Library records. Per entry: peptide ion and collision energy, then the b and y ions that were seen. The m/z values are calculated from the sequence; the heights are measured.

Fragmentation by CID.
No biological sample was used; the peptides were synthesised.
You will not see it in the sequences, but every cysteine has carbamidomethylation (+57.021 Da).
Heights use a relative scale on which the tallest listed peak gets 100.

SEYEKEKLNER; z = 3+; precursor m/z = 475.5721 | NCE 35
175.119	2	y_1
217.082	9	b_2
266.148	1	y_4^2
304.162	1	y_2
380.145	3	b_3
394.717	1	y_6^2
418.204	6	y_3
447.714	1	b_7^2
458.764	14	y_7^2
504.256	2	b_8^2
509.188	1	b_4
523.285	8	y_8^2
531.289	4	y_4
604.817	100	y_9^2
659.383	2	y_5
669.338	4	y_10^2

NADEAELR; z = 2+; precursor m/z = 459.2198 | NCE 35
175.119	38	y_1
186.087	30	b_2
244.645	5	y_4^2
288.203	12	y_2
301.114	25	b_3
366.680	5	y_6^2
402.198	10	y_7^2
417.246	20	y_3
430.157	20	b_4
488.283	35	y_4
501.194	8	b_5
617.325	30	y_5
630.237	2	b_6
732.352	100	y_6
743.321	40	b_7
803.389	5	y_7

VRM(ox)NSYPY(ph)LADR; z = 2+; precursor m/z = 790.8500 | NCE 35
256.177	13	b_2
290.146	11	y_2
361.183	18	y_3
384.179	3	b_6^2
403.212	7	b_3
432.705	3	b_7^2
474.267	16	y_4
489.210	10	y_7^2
517.255	16	b_4
532.726	8	y_8^2
554.220	7	b_8^2
589.748	17	y_9^2
604.287	32	b_5
610.762	9	b_9^2
646.281	12	b_10^2
663.265	9	y_10^2
703.794	45	b_11^2
717.297	22	y_5
741.316	28	y_11^2
767.350	100	b_6
814.349	91	y_6
864.403	6	b_7
977.413	42	y_7
1064.445	22	y_8
1107.433	10	b_8
1178.488	12	y_9
1220.517	12	b_9
1291.554	8	b_10
1325.523	14	y_10
1406.581	41	b_11

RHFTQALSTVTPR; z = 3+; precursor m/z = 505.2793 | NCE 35
272.172	9	y_2
330.687	9	y_6^2
335.675	22	b_5^2
371.193	78	b_6^2
373.219	57	y_3
427.735	100	b_7^2
471.251	57	b_8^2
472.288	48	y_4
521.775	17	b_9^2
571.309	30	b_10^2
573.336	39	y_5
621.833	17	b_11^2
660.367	91	y_6
670.342	9	b_5
741.379	26	b_6
773.452	9	y_7
854.463	13	b_7

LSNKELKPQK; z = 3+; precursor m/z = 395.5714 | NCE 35
147.113	7	y_1
186.616	5	y_3^2
201.123	23	b_2
250.663	7	y_4^2
275.171	4	y_2
286.656	2	b_5^2
307.205	100	y_5^2
315.166	4	b_3
343.198	5	b_6^2
372.224	80	y_3
435.774	10	y_7^2
443.261	10	b_4
455.771	3	b_8^2
492.795	95	y_8^2
500.319	19	y_4
519.801	8	b_9^2
536.311	14	y_9^2
572.304	41	b_5
613.403	14	y_5
685.388	9	b_6
742.446	6	y_6
813.483	2	b_7

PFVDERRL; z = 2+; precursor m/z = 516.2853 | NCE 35
245.128	54	b_2
287.177	90	y_4^2
288.203	30	y_2
344.197	22	b_3
372.687	4	b_6^2
394.225	27	y_6^2
444.304	43	y_3
450.738	12	b_7^2
459.224	100	b_4
467.759	36	y_7^2
573.347	94	y_4
588.266	16	b_5
688.374	18	y_5
744.367	16	b_6
787.442	17	y_6
900.469	2	b_7
934.510	5	y_7

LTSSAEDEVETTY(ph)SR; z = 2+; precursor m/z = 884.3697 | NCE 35
262.151	3	y_2
302.171	2	b_3
389.203	2	b_4
460.240	6	b_5
505.181	48	y_3
589.283	8	b_6
590.232	7	y_9^2
606.228	42	y_4
690.272	4	y_11^2
704.310	14	b_7
707.276	100	y_5
733.788	6	y_12^2
777.304	33	y_13^2
827.828	12	y_14^2
833.352	15	b_8
836.319	78	y_6
932.421	28	b_9
935.387	59	y_7
1061.463	25	b_10
1064.430	24	y_8
1162.511	12	b_11
1179.457	70	y_9
1263.559	9	b_12
1308.499	30	y_10
1379.536	22	y_11
1466.568	12	y_12
1506.588	7	b_13
1553.600	8	y_13
1593.620	2	b_14

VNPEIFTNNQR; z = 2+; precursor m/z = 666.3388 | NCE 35
214.119	2	b_2
417.220	2	y_3
440.214	2	b_4
531.263	4	y_4
553.298	7	b_5
559.783	100	y_9^2
616.805	1	y_10^2
632.311	6	y_5
700.366	4	b_6
779.379	17	y_6
801.414	2	b_7
892.464	5	y_7
915.457	1	b_8
1118.559	10	y_9